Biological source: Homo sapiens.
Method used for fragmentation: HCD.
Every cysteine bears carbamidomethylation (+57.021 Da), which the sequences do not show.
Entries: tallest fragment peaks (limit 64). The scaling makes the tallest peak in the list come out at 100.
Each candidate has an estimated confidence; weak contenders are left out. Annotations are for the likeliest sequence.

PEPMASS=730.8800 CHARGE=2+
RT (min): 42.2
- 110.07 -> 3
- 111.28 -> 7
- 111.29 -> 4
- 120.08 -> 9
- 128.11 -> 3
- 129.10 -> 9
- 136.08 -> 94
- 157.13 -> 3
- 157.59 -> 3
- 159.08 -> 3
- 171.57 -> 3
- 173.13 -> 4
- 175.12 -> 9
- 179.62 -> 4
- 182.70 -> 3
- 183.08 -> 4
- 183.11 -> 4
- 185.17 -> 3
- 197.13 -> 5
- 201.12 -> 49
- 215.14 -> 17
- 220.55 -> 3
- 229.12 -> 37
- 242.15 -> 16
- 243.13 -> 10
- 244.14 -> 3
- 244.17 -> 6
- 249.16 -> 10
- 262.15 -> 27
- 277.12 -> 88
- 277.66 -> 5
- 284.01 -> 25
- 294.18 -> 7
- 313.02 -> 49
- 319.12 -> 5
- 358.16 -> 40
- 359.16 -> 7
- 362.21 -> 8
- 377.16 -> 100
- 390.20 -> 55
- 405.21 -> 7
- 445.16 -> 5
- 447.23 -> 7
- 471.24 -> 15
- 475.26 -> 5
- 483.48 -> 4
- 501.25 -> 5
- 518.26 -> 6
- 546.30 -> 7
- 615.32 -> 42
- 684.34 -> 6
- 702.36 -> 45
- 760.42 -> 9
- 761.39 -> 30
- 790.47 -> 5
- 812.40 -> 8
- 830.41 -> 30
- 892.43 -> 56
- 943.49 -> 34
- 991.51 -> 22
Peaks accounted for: 175.12 = y1; 262.15 = y2; 447.23 = y4; 615.32 = y6; 702.36 = y7; 830.41 = y8; 277.12 = b2; 390.20 = b3; 518.26 = b4; 943.49 = b8; 244.14 = y2-H2O; 684.34 = y7-H2O; 812.40 = y8-H2O; 362.21 = a3; 242.15 = int LQ; 405.21 = int YLQ; 136.08 = immonium Y
Interpretation: [Acetyl]-AYLQIQSPAGQSR 99%
Modified residues: acetylation on the N-terminus
Formula: C63H101N19O21
Mass error: +2.4 ppm
Share of listed intensity explained: 44%
Protein match: Cathepsin G (CTSG, P08311)
Protein positions: 36-48
Taxon: Homo sapiens
Observed mass: 1459.745 Da
Stretches of unproven order: A1-Y2, G10-Q11